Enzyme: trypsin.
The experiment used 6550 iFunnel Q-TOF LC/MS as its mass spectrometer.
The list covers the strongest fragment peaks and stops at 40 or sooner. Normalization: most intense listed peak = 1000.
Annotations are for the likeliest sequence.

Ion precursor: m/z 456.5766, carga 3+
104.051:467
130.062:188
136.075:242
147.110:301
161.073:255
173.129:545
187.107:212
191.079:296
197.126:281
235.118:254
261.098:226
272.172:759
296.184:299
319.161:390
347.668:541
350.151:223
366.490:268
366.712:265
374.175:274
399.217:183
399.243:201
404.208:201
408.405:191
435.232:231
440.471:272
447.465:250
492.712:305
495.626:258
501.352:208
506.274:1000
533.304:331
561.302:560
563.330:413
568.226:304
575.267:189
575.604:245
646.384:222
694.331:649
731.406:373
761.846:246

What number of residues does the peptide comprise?
12 amino acid residues.

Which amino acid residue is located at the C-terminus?
R, arginine.

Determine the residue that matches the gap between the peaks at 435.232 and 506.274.
A difference of 71.042 is observed; it matches alanine (A), residue mass 71.037.

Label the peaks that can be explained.
imm(M) 104.051, imm(Y) 136.075, y2 272.172, y5(2+) 319.161, y6(2+) 347.668, b3-NH3 374.175, y7(2+) 404.208, y3 435.232, y4 506.274, a5 533.304, b5 561.302, y6 694.331, b7 731.406

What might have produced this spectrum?
KFDGILGMAYPR (almost certain, 99%)

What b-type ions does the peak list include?
b5 and b7.

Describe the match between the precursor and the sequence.
The calculated m/z equals 456.5762; accordingly, the error equals +0.9 ppm.

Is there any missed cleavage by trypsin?
Total missed: 1 (after K1).